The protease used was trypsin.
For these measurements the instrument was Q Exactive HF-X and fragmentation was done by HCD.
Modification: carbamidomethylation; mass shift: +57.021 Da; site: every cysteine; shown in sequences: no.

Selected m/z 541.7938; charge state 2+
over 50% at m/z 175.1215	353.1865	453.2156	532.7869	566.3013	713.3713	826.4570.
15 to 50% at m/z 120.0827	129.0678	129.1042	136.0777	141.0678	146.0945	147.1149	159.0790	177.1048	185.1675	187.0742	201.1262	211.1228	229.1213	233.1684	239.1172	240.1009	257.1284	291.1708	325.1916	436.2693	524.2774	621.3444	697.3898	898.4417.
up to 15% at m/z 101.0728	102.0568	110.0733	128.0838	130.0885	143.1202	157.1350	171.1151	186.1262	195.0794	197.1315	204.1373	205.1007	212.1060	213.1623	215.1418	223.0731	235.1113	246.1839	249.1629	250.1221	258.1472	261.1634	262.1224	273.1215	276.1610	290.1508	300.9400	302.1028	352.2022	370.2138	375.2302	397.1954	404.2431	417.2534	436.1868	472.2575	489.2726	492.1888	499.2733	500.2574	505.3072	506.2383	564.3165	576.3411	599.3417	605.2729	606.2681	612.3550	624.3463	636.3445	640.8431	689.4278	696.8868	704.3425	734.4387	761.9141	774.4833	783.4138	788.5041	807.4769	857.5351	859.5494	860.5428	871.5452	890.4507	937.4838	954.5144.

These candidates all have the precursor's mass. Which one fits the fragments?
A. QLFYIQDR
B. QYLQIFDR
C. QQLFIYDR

C, peptide QQLFIYDR. Counting the matched b and y ions gives 3 for A, 3 for B and 9 for C.

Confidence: secure
Explained peaks:
| m/z | ion |
|---|---|
| 175.1215 | y1 |
| 290.1508 | y2 |
| 453.2156 | y3 |
| 566.3013 | y4 |
| 713.3713 | y5 |
| 826.4570 | y6 |
| 954.5144 | y7 |
| 257.1284 | b2 |
| 370.2138 | b3 |
| 273.1215 | y2-17 |
| 436.1868 | y3-17 |
| 937.4838 | y7-17 |
| 239.1172 | b2-18 |
| 240.1009 | b2-17 |
| 352.2022 | b3-18 |
| 353.1865 | b3-17 |
| 499.2733 | b4-18 |
| 500.2574 | b4-17 |
| 612.3550 | b5-18 |
| 890.4507 | b7-18 |
| 101.0728 | a1 |
| 532.7869 | precursor-18^2 |
| 233.1684 | int. LF-28 |
| 261.1634 | int. LF |
| 120.0827 | imm F |
| 136.0777 | imm Y |
Probably co-isolated: GEDFFNVEK, 2+, precursor 542.76. Ions: y1 147.1149, b2 187.0742, y2 276.1610, b3 302.1028, y3 375.2302, y4 489.2726, y5 636.3445, y6 783.4138, y7 898.4417